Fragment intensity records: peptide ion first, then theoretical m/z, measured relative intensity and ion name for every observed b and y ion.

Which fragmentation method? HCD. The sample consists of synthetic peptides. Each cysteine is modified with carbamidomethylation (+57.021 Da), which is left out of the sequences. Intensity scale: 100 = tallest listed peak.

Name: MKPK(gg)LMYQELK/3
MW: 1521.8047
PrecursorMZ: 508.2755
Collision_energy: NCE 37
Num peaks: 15
147.113 79 y1
260.143 21 b2
260.197 61 y2
340.684 5 y5++
389.239 54 y3
517.298 35 y4
599.333 12 b4
632.342 59 y9++
680.361 100 y5
696.389 14 y10++
712.417 21 b5
811.402 57 y6
924.486 38 y7
1166.624 13 y8
1263.677 6 y9

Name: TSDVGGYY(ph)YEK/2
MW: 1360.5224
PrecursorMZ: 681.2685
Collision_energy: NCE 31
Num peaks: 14
147.113 6 y1
189.087 13 b2
276.155 3 y2
304.114 52 b3
403.182 3 b4
439.219 9 y3
529.715 2 y8++
682.248 12 y4
845.312 8 y5
902.333 25 y6
959.355 100 y7
1058.423 18 y8
1173.450 19 y9
1260.482 3 y10

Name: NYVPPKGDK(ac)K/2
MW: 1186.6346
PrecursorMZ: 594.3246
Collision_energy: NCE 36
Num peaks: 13
147.113 3 y1
278.114 43 b2
317.218 17 y2
357.711 5 y6++
377.182 24 b3
406.237 26 y7++
432.245 2 y3
455.771 1 y8++
489.267 10 y4
617.362 6 y5
714.414 27 y6
811.467 100 y7
910.536 7 y8

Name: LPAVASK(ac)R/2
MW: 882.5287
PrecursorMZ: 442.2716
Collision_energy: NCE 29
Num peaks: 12
175.119 3 y1
211.144 13 b2
282.181 11 b3
301.685 2 y5++
345.224 1 y2
381.250 3 b4
385.730 100 y7++
432.257 14 y3
503.294 50 y4
602.362 51 y5
673.399 71 y6
770.452 19 y7

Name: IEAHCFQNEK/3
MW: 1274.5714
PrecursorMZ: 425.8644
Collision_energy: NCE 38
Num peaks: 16
147.113 100 y1
226.119 2 b4++
243.134 17 b2
276.155 35 y2
390.198 77 y3
451.230 5 b4
481.711 81 y7++
500.719 2 b8++
517.230 11 y8++
518.257 28 y4
565.240 2 b9++
581.751 3 y9++
611.261 4 b5
665.325 57 y5
825.356 93 y6
962.415 9 y7

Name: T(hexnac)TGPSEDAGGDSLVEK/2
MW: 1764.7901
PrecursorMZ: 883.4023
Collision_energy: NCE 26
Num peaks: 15
147.113 4 y1
276.155 9 y2
375.224 5 y3
575.340 8 y5
652.304 33 y13++
680.815 100 y14++
731.339 8 y15++
747.388 4 y7
804.410 14 y8
875.447 12 y9
990.474 18 y10
1119.516 6 y11
1206.548 3 y12
1303.601 4 y13
1360.623 12 y14

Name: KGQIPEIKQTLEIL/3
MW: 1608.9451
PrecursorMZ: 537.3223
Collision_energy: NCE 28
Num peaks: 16
132.102 84 y1
186.124 1 b2
245.186 38 y2
314.182 5 b3
427.266 86 b4
511.803 2 b9++
524.319 2 b5
562.327 17 b10++
618.869 18 b11++
653.362 12 b6
683.390 100 b12++
739.932 44 b13++
766.446 31 b7
844.514 1 y7
894.541 5 b8
1022.599 2 b9

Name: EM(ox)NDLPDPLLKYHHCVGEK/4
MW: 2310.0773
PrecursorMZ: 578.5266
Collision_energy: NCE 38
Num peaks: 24
147.113 26 y1
276.155 3 y2
277.085 11 b2
333.177 33 y3
365.171 13 y6++
432.245 16 y4
433.701 7 y7++
494.262 32 y12+++
506.155 16 b4
515.232 11 y8++
564.956 4 y14+++
579.280 25 y9++
592.276 36 y5
619.239 8 b5
635.822 50 y10++
692.364 22 y11++
729.335 48 y6
740.890 100 y12++
798.404 12 y13++
846.930 10 y14++
866.394 32 y7
1029.457 41 y8
1157.552 20 y9
1270.636 9 y10

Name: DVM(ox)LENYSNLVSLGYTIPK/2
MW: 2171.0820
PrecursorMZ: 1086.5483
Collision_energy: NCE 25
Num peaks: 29
147.113 4 y1
215.103 1 b2
244.166 100 y2
357.250 12 y3
362.138 53 b3
458.297 14 y4
475.222 22 b4
604.265 22 b5
621.361 11 y5
678.382 44 y6
718.308 8 b6
791.466 12 y7
878.498 63 y8
881.371 26 b7
968.403 6 b8
977.567 31 y9
979.501 5 y17++
1082.446 2 b9
1090.651 11 y10
1195.530 23 b10
1204.694 17 y11
1291.726 47 y12
1294.598 15 b11
1381.630 1 b12
1454.789 21 y13
1494.714 4 b13
1568.832 32 y14
1697.875 14 y15
1810.958 8 y16

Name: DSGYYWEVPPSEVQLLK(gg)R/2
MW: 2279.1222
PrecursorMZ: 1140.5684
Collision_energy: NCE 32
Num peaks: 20
175.119 2 y1
260.088 2 b3
417.257 1 y2
423.151 5 b4
586.214 5 b5
592.343 1 y9++
640.870 12 y10++
643.425 1 y4
771.484 1 y5
772.294 4 b6
870.552 3 y6
901.336 6 b7
999.595 1 y7
1000.405 4 b8
1086.627 2 y8
1183.679 8 y9
1280.732 100 y10
1379.801 10 y11
1508.843 6 y12
1694.922 2 y13

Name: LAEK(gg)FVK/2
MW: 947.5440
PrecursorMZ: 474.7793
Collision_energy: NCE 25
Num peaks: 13
147.113 28 y1
185.128 50 b2
246.181 9 y2
314.171 5 b3
382.719 8 y5++
393.250 12 y3
418.237 19 y6++
556.309 5 b4
635.388 24 y4
703.377 8 b5
764.430 100 y5
802.446 20 b6
835.467 74 y6

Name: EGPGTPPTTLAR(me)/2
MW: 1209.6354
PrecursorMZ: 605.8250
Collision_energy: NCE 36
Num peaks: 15
187.071 1 b2
189.135 7 y1
260.172 1 y2
284.124 1 b3
336.706 8 y6++
373.256 1 y3
385.232 34 y7++
442.193 2 b5
474.303 3 y4
512.793 1 y10++
575.351 5 y5
672.404 27 y6
769.457 100 y7
870.504 6 y8
927.526 6 y9